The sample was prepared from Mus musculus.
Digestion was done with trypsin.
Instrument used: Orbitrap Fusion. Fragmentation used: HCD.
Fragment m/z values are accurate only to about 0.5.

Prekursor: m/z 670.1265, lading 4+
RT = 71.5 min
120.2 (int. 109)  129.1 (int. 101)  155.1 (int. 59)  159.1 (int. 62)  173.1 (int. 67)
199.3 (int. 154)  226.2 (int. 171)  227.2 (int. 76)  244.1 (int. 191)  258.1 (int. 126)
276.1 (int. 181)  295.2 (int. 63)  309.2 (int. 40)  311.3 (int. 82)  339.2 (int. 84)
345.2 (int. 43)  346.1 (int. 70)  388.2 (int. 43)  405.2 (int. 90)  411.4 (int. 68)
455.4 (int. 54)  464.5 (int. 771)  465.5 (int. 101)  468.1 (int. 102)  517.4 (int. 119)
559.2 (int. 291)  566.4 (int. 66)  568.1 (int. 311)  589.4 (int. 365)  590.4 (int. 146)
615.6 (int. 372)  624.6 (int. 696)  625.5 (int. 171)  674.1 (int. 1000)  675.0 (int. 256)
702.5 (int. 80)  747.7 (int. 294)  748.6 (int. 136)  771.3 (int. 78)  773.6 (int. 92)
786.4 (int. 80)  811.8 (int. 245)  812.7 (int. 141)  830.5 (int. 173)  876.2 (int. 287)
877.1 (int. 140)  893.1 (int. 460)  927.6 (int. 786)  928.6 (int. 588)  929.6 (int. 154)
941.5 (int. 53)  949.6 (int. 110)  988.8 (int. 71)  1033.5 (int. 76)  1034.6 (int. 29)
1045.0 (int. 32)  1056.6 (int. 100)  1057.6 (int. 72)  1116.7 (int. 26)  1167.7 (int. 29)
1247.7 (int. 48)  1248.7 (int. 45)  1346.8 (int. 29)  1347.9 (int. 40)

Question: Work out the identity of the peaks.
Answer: [(244.1, "y2 +PK"), (345.2, "y3 +T"), (173.1, "y3^2"), (589.4, "y5 +PF"), (295.2, "y5^2"), (702.5, "y6 +L"), (773.6, "y7 +A"), (830.5, "y8 +G"), (927.6, "y9 +P"), (464.5, "y9^2"), (1056.6, "y10 +E"), (411.4, "b7^2"), (468.1, "b8^2 +I"), (1033.5, "b9 +V"), (568.1, "b10^2 +T"), (1247.7, "b11 +I"), (624.6, "b11^2"), (1346.8, "b12 +V"), (674.1, "b12^2"), (747.7, "b13^2 +F"), (811.8, "b14^2 +Q"), (876.2, "b15^2 +E"), (988.8, "b18^2 +PGA"), (1045.0, "b19^2 +L"), (129.1, "y1-H2O"), (226.2, "y2-H2O"), (405.2, "b3-NH3"), (1116.7, "b10-H2O"), (517.4, "b9^2 or b4-H2O"), (120.2, "imm. F"), (590.4, "y5 13C"), (928.6, "y9 13C"), (1034.6, "b9 13C"), (1057.6, "y10 13C"), (1248.7, "b11 13C")]

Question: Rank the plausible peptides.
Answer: KRHIGNDIVTIVFQEPGALPFTPK - 99%